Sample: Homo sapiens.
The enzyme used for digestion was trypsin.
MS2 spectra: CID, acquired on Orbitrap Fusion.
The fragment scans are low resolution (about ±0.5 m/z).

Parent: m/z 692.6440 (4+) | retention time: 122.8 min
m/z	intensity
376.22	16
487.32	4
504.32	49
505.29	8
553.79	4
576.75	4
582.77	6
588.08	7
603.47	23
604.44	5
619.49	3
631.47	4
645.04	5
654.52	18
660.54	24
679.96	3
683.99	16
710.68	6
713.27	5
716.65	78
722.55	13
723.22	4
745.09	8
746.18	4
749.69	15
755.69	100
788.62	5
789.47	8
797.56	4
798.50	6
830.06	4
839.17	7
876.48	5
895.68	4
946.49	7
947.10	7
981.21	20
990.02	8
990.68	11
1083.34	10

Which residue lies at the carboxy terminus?
K = lysine.

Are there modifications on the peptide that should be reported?
Yes, a TMT 6/10/11-plex tag on the N-terminus, a TMT 6/10/11-plex tag on K1 and a TMT 6/10/11-plex tag on K19.

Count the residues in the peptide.
Residues: 19.

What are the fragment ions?
| m/z | ion |
|---|---|
| 504.32 | y2 |
| 603.47 | y3 |
| 981.21 | b15-H2O 2+ |
| 376.22 | y1 |
| 1083.34 | b16 2+ |
| 505.29 | y2 iso1 |
| 990.02 | b15 2+ |
| 745.09 | b10 2+ |
| 789.47 | y4 |
| 946.49 | b14 2+ |
| 839.17 | b12 2+ |
| 604.44 | y3 iso1 |
| 645.04 | b8 2+ |
| 876.48 | y5 |
| 830.06 | b12-H2O 2+ |
| 487.32 | y2-NH3 |
| 797.56 | y13 2+ |

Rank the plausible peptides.
(tmt)-K(tmt)PTEFIGGVTSTSQSWVQK(tmt), 99%

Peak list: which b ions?
b8, b10, b12, b14, b15 and b16.

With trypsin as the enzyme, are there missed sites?
Count: 0.